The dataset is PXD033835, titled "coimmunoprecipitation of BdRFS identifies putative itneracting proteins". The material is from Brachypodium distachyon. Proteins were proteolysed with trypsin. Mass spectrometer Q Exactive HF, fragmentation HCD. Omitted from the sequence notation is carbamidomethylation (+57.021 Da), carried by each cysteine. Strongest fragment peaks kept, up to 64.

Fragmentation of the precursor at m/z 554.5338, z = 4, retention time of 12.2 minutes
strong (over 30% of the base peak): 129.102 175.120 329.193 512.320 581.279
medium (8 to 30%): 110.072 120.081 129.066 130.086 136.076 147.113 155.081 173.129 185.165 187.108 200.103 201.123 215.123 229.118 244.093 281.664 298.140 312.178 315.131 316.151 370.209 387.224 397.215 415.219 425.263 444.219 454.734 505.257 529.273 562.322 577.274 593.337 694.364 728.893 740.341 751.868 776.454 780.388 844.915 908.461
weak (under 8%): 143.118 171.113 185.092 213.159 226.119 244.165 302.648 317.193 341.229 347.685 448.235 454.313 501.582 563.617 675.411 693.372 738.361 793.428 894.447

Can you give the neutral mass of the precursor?
Applying (m/z − 1.00728) × 4 yields 2214.106 Da.

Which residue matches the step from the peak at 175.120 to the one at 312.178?
The observed gap, 137.058, agrees with the residue mass of histidine (H), 137.059.

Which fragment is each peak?
175.120 y1 +R; 312.178 y2 +H; 425.263 y3 +L; 562.322 y4 +H; 281.664 y4 2+; 675.411 y5 +I; 776.454 y6 +T; 751.868 y12 2+; 501.582 y12 3+; 844.915 y14 2+ +SV; 563.617 y14 3+; 894.447 y15 2+ +V; 129.066 b2 +AG; 200.103 b3 +A; 315.131 b4 +D; 244.093 internal GAD; 387.224 internal TATI; 415.219 internal DIVS; 110.072 H immonium

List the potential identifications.
AGADIVSVHCEQTATIHLHR - 99%

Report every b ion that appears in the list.
b2, b3 and b4.